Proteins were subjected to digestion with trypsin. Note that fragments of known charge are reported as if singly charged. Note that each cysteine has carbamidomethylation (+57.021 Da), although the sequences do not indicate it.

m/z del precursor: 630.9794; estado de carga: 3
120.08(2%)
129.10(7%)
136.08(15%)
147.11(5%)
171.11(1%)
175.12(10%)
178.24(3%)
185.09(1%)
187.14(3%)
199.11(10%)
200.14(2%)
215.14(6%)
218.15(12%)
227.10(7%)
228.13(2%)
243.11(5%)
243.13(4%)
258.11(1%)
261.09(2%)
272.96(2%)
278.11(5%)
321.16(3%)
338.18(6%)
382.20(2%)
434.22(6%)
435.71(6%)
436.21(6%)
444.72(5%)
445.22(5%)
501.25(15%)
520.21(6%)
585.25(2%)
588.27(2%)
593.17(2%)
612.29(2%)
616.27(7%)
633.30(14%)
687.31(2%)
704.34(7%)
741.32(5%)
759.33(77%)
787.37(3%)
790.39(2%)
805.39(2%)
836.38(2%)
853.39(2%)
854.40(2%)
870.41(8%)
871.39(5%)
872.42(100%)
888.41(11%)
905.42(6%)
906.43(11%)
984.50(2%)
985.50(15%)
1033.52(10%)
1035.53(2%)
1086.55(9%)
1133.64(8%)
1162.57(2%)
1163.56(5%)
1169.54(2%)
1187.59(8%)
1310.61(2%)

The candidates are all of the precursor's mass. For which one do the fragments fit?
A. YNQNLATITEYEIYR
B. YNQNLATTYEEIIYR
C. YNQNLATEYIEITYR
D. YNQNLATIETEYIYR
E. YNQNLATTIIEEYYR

Candidate E, YNQNLATTIIEEYYR.

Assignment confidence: confident
Interpreted peaks:
872.42 → y6
759.33 → y5
136.08 → imm Y
501.25 → y3
985.50 → y7
633.30 → b5
906.43 → b8
888.41 → b8-H2O
175.12 → y1
1086.55 → y8
1187.59 → y9
704.34 → b6
616.27 → b5-NH3
338.18 → y2
520.21 → b4
215.14 → TI internal
741.32 → y5-H2O
243.11 → NQ internal
278.11 → b2
243.13 → IE internal
187.14 → TI-CO internal
787.37 → b7-H2O
321.16 → y2-NH3
805.39 → b7
854.40 → y6-H2O
612.29 → y4-H2O
261.09 → b2-NH3
228.13 → NL internal
687.31 → b6-NH3
200.14 → NL-CO internal